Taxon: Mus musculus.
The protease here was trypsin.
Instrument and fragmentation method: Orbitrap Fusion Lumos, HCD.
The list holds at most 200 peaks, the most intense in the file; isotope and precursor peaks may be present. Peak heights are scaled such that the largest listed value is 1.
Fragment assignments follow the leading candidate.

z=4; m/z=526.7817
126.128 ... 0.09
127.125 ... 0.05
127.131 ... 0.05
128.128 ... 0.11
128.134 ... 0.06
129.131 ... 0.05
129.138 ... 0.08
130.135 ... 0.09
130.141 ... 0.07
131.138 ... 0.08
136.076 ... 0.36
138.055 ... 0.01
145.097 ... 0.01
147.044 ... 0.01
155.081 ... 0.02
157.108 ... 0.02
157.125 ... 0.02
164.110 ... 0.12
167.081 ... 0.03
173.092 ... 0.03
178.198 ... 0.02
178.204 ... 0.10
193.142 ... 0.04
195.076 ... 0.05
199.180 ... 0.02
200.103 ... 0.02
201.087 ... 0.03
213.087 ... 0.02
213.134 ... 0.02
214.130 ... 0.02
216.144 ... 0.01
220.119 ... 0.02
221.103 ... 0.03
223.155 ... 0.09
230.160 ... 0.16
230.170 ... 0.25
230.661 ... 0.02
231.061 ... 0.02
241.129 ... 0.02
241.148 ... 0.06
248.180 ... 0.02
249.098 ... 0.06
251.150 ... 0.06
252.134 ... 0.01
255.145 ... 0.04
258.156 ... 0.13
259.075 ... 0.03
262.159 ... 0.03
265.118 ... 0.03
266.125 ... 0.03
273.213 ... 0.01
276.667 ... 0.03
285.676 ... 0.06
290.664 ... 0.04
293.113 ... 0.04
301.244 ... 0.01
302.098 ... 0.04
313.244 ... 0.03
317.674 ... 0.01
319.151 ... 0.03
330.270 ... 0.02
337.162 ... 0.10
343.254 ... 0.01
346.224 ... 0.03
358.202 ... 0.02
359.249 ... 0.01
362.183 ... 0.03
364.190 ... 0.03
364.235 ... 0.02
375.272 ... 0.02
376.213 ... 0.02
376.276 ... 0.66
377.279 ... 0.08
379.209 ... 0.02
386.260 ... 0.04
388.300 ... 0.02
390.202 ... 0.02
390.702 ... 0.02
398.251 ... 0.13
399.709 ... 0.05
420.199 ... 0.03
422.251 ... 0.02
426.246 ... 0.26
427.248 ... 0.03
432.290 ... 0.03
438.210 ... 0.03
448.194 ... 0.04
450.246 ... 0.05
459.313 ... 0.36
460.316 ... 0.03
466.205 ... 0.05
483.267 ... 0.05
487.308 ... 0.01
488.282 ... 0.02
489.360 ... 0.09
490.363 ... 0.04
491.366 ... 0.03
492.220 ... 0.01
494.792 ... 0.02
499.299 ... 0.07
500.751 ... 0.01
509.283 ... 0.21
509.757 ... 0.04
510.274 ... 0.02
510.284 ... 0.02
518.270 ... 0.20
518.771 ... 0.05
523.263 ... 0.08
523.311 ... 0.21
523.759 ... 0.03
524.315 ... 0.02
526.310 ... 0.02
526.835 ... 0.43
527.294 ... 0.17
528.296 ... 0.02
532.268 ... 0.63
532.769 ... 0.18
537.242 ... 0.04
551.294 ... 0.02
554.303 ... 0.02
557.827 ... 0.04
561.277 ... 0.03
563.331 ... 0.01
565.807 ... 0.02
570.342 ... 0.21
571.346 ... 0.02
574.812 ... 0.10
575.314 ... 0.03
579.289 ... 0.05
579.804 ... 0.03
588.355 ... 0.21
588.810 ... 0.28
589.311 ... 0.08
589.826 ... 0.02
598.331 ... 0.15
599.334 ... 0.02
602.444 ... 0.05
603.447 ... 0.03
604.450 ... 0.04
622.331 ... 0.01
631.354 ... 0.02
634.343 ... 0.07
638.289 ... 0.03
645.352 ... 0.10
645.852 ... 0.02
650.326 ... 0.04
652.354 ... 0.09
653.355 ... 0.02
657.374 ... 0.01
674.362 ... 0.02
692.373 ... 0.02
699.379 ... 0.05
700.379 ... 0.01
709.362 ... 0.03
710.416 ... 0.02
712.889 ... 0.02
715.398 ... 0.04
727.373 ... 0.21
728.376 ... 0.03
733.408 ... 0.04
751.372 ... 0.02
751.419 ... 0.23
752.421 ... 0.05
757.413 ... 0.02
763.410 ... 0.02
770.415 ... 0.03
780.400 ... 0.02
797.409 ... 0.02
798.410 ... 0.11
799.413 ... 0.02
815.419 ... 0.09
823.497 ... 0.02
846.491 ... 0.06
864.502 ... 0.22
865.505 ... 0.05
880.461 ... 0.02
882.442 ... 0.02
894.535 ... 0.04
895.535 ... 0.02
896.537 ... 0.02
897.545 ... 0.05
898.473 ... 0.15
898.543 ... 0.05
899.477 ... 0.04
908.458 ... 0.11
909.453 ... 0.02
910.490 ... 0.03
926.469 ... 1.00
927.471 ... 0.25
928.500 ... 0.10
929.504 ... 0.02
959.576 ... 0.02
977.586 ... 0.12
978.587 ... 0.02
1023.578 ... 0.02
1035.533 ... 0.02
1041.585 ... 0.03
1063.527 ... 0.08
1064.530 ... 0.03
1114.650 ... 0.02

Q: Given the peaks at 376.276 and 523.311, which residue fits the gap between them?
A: Observed difference: 147.035. Matching residue: methionine (M) with oxidation. Residue mass: 147.035.

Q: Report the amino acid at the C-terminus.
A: K, lysine.

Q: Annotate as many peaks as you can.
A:
376.276: y1 +K[TMT6plex]
523.311: y2 +M[Oxidation]
262.159: y2^2+
652.354: y3 +E
815.419: y4 +Y
928.500: y5 +I
1041.585: y6 +I
589.826: y7^2+ +H
258.156: b2 +RT
426.246: b4 +PA
598.331: b6 +TA
727.373: b7 +E
364.190: b7^2+
798.410: b8 +A
399.709: b8^2+
926.469: b9 +Q
1063.527: b10 +H
532.268: b10^2+
588.810: b11^2+ +I
645.352: b12^2+ +I
359.249: y1-NH3
459.313: y2-CH4SO
588.355: y3-CH4SO
634.343: y3-H2O
317.674: y3-H2O^2+
751.419: y4-CH4SO
797.409: y4-H2O
864.502: y5-CH4SO
910.490: y5-H2O
977.586: y6-CH4SO
1023.578: y6-H2O
1114.650: y7-CH4SO
557.827: y7-CH4SO^2+
241.129: b2-NH3
509.283: b5-H2O
255.145: b5-H2O^2+
290.664: b6-H2O^2+
709.362: b7-H2O
780.400: b8-H2O
390.702: b8-H2O^2+
908.458: b9-H2O
523.263: b10-H2O^2+
579.804: b11-H2O^2+
230.160: a2
398.251: a4
699.379: a7
770.415: a8
898.473: a9
1035.533: a10
145.097: int(AT-CO)
155.081: int(AT-H2O)
173.092: int(AT)
200.103: int(AQ)
201.087: int(AE)
223.155: int(HI-CO)
251.150: int(HI)
265.118: int(YE-CO)
266.125: int(QH)
293.113: int(YE)
337.162: int(AQH)
364.235: int(HII)
379.209: int(QHI)
450.246: int(AQHI)
466.205: int(EAQH)
527.294: int(HIIY)
136.076: Imm-Y
230.170: cleaved tag
126.128: reporter
127.125: reporter
127.131: reporter
128.128: reporter
128.134: reporter
129.131: reporter
129.138: reporter
130.135: reporter
130.141: reporter
131.138: reporter
377.279: y1 isotope
427.248: b4 isotope
460.316: y2-CH4SO isotope
510.284: b5-H2O isotope
524.315: y2 isotope
528.296: int(HIIY) isotope
532.769: b10^2+ isotope
589.311: b11^2+ isotope
599.334: b6 isotope
645.852: b12^2+ isotope
653.355: y3 isotope
700.379: a7 isotope
728.376: b7 isotope
752.421: y4-CH4SO isotope
799.413: b8 isotope
865.505: y5-CH4SO isotope
899.477: a9 isotope
927.471: b9 isotope
929.504: y5 isotope
978.587: y6-CH4SO isotope
1064.530: b10 isotope

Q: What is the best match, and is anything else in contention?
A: RTPATAEAQHIIYEM[Oxidation]K[TMT6plex]
Estimated probability: 99%

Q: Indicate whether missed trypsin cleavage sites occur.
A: The enzyme failed to cut after R1, giving a count of 1.

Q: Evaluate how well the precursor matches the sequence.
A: With a calculated m/z of 526.7819, the error comes to -0.4 ppm.